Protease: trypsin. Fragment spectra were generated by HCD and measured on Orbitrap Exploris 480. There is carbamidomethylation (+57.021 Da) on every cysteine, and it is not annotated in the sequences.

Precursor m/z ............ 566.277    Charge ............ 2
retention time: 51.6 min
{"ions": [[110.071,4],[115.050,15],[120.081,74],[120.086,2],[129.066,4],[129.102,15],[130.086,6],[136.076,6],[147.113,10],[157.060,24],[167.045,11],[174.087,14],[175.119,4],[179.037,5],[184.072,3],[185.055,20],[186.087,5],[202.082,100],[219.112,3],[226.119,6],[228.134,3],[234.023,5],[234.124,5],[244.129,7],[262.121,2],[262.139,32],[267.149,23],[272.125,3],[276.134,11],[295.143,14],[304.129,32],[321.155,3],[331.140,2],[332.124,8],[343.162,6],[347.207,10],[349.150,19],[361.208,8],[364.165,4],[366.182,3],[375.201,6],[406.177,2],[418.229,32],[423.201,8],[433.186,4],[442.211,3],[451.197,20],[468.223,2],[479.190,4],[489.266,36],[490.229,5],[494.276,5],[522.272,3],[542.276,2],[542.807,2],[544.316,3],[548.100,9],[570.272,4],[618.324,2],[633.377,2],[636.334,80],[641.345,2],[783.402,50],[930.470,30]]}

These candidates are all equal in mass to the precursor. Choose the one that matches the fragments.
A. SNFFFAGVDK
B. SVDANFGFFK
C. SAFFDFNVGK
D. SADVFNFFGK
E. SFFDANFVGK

A

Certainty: 0.99
Identified fragments:
  120.081 imm(F)
  129.066 AG internal
  129.102 y1-H2O
  130.086 y1-NH3
  147.113 y1
  174.087 a2
  184.072 b2-H2O
  185.055 b2-NH3
  202.082 b2
  219.112 FA internal
  228.134 AGV internal
  244.129 y2-H2O
  262.139 y2
  267.149 FF-CO internal
  272.125 GVD internal
  276.134 FAG internal
  295.143 FF internal
  321.155 a3
  331.140 b3-H2O
  332.124 b3-NH3
  343.162 AGVD internal
  349.150 b3
  361.208 y3
  366.182 FFA internal
  375.201 FAGV internal
  418.229 y4
  423.201 FFAG internal
  442.211 FFF internal
  479.190 b4-NH3
  489.266 y5
  618.324 y6-H2O
  636.334 y6
  783.402 y7
  930.470 y8